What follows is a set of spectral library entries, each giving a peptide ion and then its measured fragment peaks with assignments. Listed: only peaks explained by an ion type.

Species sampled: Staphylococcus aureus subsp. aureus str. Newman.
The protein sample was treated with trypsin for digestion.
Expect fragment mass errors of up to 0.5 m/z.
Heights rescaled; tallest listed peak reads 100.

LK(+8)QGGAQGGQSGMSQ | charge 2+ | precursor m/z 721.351
234.05 <17> [y2]
365.20 <10> [y3]
378.27 <11> [b3]
492.31 <10> [b5]
509.21 <29> [y5]
563.31 <23> [b6]
604.94 <24> [b13(2+)]
648.42 <41> [b14(2+)]
691.50 <77> [b7]
694.49 <24> [y7]
712.27 <80> [p-H2O(2+)]
748.41 <12> [b8]
751.35 <45> [y8]
805.53 <13> [b9]
879.41 <27> [y9]
933.59 <61> [b10]
950.49 <13> [y10]
1007.44 <10> [y11]
1020.62 <42> [b11]
1064.62 <24> [y12]
1077.74 <22> [b12]
1192.59 <59> [y13]
1208.70 <100> [b13]
1295.65 <38> [b14]
Assignment confidence: near certain